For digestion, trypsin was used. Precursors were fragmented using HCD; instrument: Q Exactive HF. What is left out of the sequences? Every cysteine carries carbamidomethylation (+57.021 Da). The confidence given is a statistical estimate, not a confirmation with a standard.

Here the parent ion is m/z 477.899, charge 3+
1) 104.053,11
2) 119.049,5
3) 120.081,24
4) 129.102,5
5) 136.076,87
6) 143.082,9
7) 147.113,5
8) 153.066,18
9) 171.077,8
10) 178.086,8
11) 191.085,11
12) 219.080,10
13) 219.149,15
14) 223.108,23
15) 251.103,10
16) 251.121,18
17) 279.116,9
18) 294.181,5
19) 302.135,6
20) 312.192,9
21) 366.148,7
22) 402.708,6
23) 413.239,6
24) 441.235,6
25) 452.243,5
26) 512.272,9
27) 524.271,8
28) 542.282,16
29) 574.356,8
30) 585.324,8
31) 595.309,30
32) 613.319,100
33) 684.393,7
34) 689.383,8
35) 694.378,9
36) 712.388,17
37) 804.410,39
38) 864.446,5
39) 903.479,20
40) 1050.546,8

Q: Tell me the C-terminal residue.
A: Lysine [K].

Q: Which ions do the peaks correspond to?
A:
- imm Y, 136.076
- y7, 804.410
- imm F, 120.081
- a2, 223.108
- y8, 903.479
- internal MF-28, 251.121
- internal SM-28, 191.085
- imm M, 104.053
- internal SM, 219.080
- b2, 251.103
- internal MF, 279.116
- y9, 1050.546
- y6, 689.383
- y5, 574.356
- internal SMF, 366.148
- y7^2, 402.708
- y1-18, 129.102
- y8^2, 452.243
- y1, 147.113

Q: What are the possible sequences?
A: YSMFVN(deam)DGKIEK, probability 0.99

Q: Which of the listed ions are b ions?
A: b2.

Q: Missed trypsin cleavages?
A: The count is 1, after K9.

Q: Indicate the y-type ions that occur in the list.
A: y1, y5, y6, y7, y8 and y9.